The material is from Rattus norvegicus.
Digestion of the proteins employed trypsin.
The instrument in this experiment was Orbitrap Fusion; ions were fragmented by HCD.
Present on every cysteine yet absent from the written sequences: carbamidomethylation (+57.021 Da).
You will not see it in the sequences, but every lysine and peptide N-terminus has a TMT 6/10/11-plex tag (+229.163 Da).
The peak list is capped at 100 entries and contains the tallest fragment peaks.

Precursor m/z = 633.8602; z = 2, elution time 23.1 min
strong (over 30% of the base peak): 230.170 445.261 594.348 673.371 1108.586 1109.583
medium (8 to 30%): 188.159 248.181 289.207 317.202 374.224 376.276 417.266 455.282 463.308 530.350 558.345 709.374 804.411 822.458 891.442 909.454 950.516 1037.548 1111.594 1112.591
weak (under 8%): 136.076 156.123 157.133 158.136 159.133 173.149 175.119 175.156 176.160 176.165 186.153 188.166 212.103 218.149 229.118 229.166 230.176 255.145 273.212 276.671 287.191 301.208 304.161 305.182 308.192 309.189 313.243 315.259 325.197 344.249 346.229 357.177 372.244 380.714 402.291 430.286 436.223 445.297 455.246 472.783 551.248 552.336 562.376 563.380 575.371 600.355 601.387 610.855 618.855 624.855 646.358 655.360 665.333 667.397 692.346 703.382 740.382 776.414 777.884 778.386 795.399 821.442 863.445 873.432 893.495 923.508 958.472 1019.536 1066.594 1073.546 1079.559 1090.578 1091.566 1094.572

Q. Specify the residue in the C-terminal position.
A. K = lysine.

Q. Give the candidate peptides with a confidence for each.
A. SGAIDMSK, probability 99%

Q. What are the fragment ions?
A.
- 230.170: tag ion
- 673.371: b5
- 594.348: y3
- 445.261: b3
- 709.374: y4
- 376.276: y1
- 417.266: a3
- 463.308: y2
- 558.345: b4
- 950.516: y7
- 374.224: b2
- 317.202: b1
- 804.411: b6
- 822.458: y5
- 289.207: a1
- 530.350: a4
- 891.442: b7
- 624.855: parent-H2O²⁺
- 893.495: y6
- 346.229: a2
- 655.360: b5-H2O
- 863.445: a7
- 776.414: a6
- 873.432: b7-H2O
- 692.346: y4-NH3
- 445.297: y2-H2O
- 357.177: internal GAID
- 229.118: internal ID

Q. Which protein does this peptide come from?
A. Ankyrin 3 (Ank3, A0ABK0M8U1), residues 3552 to 3559.